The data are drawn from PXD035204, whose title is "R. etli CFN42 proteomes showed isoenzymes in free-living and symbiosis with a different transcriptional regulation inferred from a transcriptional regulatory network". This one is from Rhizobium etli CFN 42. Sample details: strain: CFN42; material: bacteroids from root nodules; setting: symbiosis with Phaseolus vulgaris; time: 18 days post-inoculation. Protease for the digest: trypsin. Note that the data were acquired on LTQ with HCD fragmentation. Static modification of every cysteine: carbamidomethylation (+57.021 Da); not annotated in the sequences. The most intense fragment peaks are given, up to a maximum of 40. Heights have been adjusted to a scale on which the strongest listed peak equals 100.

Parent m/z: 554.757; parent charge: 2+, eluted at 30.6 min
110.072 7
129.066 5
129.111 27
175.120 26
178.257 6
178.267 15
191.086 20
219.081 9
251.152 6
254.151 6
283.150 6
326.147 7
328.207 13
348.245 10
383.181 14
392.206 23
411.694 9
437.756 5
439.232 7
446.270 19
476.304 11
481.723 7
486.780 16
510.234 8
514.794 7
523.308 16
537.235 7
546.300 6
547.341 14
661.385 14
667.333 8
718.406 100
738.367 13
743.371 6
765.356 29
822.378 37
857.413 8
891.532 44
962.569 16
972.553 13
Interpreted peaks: 129.066: b2, 175.120: y1, 326.147: b5-H2O, 383.181: y6 2+, 411.694: y7 2+, 439.232: y3, 481.723: y9-H2O 2+, 510.234: y10-H2O 2+, 765.356: y6, 822.378: y7
Matches: {"AGGTGPNDTYR": "99%"}
PTMs: none
Formula: C45H69N15O18
Monoisotopic mass: 1107.4945 Da
Share of listed intensity explained: 24%
Bond coverage: 5 of 10
Protein: Sugar ABC transporter, substrate-binding protein (RHE_PB00139, Q2K264)
Residues whose order the peaks leave open: A1-G2, G3-T4, P6-D8, T9-Y10